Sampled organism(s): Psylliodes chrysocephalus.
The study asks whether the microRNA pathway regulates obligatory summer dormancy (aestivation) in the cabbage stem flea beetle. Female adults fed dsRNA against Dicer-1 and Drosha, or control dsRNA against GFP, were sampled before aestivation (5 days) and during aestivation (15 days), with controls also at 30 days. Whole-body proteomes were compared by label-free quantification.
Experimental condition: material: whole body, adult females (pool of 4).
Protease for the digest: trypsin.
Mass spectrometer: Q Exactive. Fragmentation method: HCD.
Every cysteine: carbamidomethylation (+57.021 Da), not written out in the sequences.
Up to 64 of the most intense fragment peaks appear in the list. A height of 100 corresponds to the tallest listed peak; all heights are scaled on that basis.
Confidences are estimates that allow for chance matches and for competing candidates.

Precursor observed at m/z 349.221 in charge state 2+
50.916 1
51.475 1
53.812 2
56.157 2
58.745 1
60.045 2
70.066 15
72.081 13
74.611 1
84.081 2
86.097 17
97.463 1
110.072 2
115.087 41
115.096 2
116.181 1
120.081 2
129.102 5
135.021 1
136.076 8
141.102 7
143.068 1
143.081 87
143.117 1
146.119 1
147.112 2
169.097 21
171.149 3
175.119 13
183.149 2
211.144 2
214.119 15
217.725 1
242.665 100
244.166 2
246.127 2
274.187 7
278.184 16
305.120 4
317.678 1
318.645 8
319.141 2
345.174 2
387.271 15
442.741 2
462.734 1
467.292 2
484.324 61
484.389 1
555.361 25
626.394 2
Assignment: AAAPLVR
Confidence: firm, 99%
Alternative assignments: none close
Molecular formula: C31H56N10O8; Monoisotopic mass: 696.4283 Da; Share of listed intensity explained: 87%; Backbone bonds with an ion: 6 of 6; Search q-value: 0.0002; Protein match: Larval cuticle protein A2B (PSYICH_LOCUS9737, A0A9P0D0L5); Residues: 122-128; Protein's organism: Psylliodes chrysocephalus; Order not fixed by the main ion series: none
Fragment assignments: 242.67 y4^2+, 143.08 b2, 484.32 y4, 115.09 a2, 555.36 y5, 169.10 int. AP, 86.10 immonium L/I, 278.18 y5^2+, 387.27 y3, 70.07 immonium P, 214.12 b3, 72.08 immonium V, 175.12 y1, 141.10 int. AP-28, 274.19 y2, 183.15 int. PL-28, 626.39 y6, 211.14 int. PL, 467.29 y4-17